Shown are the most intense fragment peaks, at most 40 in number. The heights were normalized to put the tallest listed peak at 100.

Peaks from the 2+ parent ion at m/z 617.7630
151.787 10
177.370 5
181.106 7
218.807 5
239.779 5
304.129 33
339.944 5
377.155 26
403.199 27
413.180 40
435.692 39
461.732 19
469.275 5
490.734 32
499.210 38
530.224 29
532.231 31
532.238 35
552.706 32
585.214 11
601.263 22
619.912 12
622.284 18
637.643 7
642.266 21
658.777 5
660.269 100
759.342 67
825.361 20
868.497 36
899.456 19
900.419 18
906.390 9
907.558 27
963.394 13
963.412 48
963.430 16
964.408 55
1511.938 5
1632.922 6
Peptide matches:
- DGVGM(ox)VEY(ph)LR (confidence 90%)
Elemental formula: C49H80N13O20PS; Calculated mass: 1233.5101 Da; Precursor error: +1.1 ppm; Explained intensity: 25%; Bond coverage: 4 of 9; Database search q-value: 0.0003
Fragment annotation:
660.269 → y4
759.342 → y5
906.390 → y6
963.394 → y7
642.266 → y4-18
403.199 → int. VGM(ox)V

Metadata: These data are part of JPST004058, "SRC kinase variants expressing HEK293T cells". Species: Homo sapiens. Sample conditions: strain: HEK293T; material: cell lysate; extract: TiO2 phosphopeptide enrichment. The enzyme used for digestion was trypsin.